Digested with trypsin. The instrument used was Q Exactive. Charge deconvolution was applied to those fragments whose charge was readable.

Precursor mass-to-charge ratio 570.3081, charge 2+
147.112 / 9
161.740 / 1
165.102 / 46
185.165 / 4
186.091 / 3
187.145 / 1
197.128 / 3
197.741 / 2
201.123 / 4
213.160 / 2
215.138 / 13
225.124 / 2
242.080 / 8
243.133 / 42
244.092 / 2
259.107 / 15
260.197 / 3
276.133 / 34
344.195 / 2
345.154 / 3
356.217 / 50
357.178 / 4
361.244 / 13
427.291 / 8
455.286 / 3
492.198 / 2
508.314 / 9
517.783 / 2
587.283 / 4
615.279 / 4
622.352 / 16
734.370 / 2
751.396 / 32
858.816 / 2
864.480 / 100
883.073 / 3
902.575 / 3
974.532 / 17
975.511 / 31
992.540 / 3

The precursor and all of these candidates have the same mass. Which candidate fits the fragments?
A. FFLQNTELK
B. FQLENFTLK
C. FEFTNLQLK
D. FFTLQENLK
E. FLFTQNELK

B fits best.

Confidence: 0.99
Matched peaks:
y1 147.112
y2 260.197
y3 361.244
y4 508.314
y5 622.352
y6 751.396
y7 864.480
y8 992.540
b2 276.133
y6-NH3 734.370
y8-H2O 974.532
b2-NH3 259.107
b5-NH3 615.279
internal TL-CO 187.145
internal TL-H2O 197.128
internal TL 215.138
internal LE-H2O 225.124
internal LE 243.133
internal EN 244.092
internal LEN 357.178